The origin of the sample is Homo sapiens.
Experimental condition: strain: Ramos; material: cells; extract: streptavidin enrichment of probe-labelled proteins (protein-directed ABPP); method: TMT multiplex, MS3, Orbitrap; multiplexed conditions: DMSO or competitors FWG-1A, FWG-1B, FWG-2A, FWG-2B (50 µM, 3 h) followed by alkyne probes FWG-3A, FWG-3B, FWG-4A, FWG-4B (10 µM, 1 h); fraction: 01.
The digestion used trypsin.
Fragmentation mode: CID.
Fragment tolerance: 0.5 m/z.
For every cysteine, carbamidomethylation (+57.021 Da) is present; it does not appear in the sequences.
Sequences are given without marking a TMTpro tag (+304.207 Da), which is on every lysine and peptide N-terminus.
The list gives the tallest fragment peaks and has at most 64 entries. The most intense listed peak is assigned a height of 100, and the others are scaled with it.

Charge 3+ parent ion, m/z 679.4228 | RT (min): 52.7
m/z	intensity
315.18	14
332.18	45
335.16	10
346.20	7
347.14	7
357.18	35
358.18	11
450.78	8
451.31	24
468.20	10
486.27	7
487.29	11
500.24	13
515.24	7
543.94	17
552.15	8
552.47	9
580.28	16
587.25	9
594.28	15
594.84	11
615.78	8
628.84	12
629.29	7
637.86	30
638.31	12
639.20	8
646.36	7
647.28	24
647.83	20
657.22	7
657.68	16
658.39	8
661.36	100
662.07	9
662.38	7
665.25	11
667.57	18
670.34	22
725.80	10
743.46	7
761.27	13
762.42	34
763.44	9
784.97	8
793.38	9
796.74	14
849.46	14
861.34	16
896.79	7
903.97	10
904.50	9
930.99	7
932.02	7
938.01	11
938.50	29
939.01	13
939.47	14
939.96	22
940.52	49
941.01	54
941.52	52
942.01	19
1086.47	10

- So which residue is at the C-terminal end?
  Residue: lysine (K).

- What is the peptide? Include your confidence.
  #1 YKVSTSPLTK - 99%

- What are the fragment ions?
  {"451.31": "y1", "552.47": "y2", "665.25": "y3", "762.42": "y4", "849.46": "y5", "468.20": "b1", "450.78": "b2(2+)", "500.24": "b3(2+)", "1086.47": "b4", "543.94": "b4(2+)", "594.28": "b5(2+)", "637.86": "b6(2+)", "793.38": "b9(2+)", "628.84": "b6-H2O(2+)", "763.44": "y4 M+1"}

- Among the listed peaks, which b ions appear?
  b1, b2, b3, b4, b5, b6 and b9.

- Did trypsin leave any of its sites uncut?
  Cleavage did not occur after K2; the total is 1.

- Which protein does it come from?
  Thioredoxin-related transmembrane protein 2 (TMX2, Q9Y320), residues 206 to 215.